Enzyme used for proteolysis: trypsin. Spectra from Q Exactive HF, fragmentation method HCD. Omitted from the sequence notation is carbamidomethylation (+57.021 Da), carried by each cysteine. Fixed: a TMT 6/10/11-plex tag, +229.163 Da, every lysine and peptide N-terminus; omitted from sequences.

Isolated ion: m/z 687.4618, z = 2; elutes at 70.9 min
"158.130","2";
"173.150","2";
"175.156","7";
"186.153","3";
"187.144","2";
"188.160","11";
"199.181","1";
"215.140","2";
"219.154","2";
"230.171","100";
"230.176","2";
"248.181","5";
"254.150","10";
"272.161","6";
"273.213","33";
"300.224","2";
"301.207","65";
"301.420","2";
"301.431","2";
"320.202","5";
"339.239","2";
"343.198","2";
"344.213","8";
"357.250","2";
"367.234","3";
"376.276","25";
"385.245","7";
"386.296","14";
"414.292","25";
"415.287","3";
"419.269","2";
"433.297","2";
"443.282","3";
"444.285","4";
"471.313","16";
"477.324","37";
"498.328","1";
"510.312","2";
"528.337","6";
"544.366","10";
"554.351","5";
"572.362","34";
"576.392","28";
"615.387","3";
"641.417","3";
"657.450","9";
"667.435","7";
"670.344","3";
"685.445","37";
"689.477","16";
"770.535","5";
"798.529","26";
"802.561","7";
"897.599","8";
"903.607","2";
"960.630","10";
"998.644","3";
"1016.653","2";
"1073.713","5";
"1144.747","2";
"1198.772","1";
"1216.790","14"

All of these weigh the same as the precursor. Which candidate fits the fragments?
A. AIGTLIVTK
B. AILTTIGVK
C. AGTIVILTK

Answer: A, AIGTLIVTK.

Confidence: confident
Matched peaks:
y(1) 376.276
y(2) 477.324
y(3) 576.392
y(4) 689.477
y(5) 802.561
y(6) 903.607
y(7) 960.630
y(8) 1073.713
b(1) 301.207
b(2) 414.292
b(3) 471.313
b(4) 572.362
b(5) 685.445
b(6) 798.529
b(7) 897.599
b(8) 998.644
b(4)-H2O 554.351
b(5)-H2O 667.435
a(1) 273.213
a(2) 386.296
a(4) 544.366
a(5) 657.450
a(6) 770.535
int(TL-CO) 187.144
int(TL) 215.140
int(IGT-H2O) 254.150
int(IGT) 272.161
int(IGTL) 385.245
intact tag 230.171